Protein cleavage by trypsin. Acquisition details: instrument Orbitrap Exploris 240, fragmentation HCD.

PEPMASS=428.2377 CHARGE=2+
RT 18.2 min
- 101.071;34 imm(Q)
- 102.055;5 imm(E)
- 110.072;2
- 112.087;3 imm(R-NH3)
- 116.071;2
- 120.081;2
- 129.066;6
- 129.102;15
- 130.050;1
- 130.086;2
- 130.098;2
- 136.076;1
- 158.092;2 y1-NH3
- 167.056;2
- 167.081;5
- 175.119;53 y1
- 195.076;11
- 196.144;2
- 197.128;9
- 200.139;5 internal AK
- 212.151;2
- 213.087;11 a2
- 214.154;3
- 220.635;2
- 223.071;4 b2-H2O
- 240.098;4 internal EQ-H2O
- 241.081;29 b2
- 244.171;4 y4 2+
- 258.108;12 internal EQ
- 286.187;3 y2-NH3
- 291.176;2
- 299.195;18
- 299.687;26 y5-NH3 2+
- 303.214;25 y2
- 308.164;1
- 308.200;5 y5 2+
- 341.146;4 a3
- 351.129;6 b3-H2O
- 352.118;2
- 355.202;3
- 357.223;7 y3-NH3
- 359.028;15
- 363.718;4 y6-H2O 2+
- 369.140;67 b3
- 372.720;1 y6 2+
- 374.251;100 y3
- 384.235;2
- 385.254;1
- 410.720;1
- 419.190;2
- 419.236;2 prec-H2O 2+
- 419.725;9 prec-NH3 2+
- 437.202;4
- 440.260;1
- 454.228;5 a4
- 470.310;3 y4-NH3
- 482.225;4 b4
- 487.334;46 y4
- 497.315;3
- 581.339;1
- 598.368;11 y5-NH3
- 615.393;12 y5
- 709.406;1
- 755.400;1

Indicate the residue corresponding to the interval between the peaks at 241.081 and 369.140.
That is a gap of 128.059, so it matches glutamine (Q) (residue mass 128.059).

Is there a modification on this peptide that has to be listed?
Yes. On the peptide: cyclisation to pyroglutamate on the N-terminus.

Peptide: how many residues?
Length: 7 residues.

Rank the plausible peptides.
[Gln->pyro-Glu]-QEQIAKR
ID confidence: very high, 99%
Other contenders: nothing close